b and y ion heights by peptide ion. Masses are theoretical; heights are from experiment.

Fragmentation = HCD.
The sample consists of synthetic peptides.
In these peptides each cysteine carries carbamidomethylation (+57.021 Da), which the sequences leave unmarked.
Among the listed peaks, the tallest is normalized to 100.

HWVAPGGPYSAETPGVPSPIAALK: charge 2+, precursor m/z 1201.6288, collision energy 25
324.146 45 b2+
423.214 36 b3+
494.251 100 b4+
612.408 9 y6+
796.493 55 y8+
955.007 18 y20++
990.525 18 y21++
1049.635 45 y11+
1133.099 9 y23++
1150.683 9 y12+
1252.575 9 b12+
1353.622 27 b13+
1606.765 27 b16+
1909.007 36 y20+
1980.044 9 y21+

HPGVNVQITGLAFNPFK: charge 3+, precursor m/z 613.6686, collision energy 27
147.113 5 y1+
235.119 15 b2+
253.130 2 b5++
294.181 3 y2+
302.664 29 b6++
366.693 37 b7++
391.234 32 y3+
418.737 5 y7++
423.235 15 b8++
447.248 1 y8++
473.759 28 b9++
497.771 9 y9++
502.270 10 b10++
505.252 50 b5+
554.313 2 y10++
558.812 8 b11++
594.330 5 b12++
604.320 35 b6+
652.345 52 y5+
723.382 80 y6+
732.379 100 b7+
836.466 29 y7+
845.463 37 b8+
893.488 94 y8+
946.510 6 b9+
994.536 75 y9+
1003.532 34 b10+
1107.620 27 y10+
1116.616 1 b11+
1235.678 2 y11+

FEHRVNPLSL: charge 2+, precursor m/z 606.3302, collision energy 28
110.071 1 Imm-H
132.102 4 y1+
219.134 21 y2+
277.118 6 b2+
392.198 60 b6++
414.177 3 b3+
429.271 19 y4+
440.725 100 b7++
468.275 10 y8++
497.267 49 b8++
540.783 48 b9++
543.314 2 y5+
570.278 5 b4+
669.347 7 b5+
783.390 67 b6+
798.483 5 y7+
935.542 10 y8+
993.526 21 b8+
1080.558 4 b9+